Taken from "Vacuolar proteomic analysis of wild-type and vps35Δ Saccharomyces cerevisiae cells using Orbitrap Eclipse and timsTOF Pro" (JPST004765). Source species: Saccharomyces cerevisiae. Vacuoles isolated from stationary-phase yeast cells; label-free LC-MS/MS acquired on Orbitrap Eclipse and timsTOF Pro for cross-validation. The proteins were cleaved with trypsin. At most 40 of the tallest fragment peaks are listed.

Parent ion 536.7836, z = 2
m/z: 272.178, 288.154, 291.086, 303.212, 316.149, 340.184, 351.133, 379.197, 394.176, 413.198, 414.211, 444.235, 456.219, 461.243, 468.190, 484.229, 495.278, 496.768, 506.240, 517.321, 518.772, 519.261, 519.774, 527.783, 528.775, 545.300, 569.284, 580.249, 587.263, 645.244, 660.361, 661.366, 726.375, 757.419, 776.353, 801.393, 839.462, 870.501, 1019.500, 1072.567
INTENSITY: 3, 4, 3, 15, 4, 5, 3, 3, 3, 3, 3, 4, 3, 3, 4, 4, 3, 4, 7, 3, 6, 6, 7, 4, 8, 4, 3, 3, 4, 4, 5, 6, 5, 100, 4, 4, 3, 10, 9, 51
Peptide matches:
* SDIPEIDKR (0.99)
PTMs: none
Elemental formula: C45H77N13O17
Calculated monoisotopic mass: 1071.5560 Da
Matched intensity: 45%
Taxon: Saccharomyces cerevisiae
Precursor neutral mass: 1071.553 Da
Fragment matches: 303.212 [y2], 660.361 [y5], 757.419 [y6], 870.501 [y7], 316.149 [b3], 413.198 [b4], 288.154 [a3], 527.783 [precursor-18(2+)], 340.184 [int. IPE]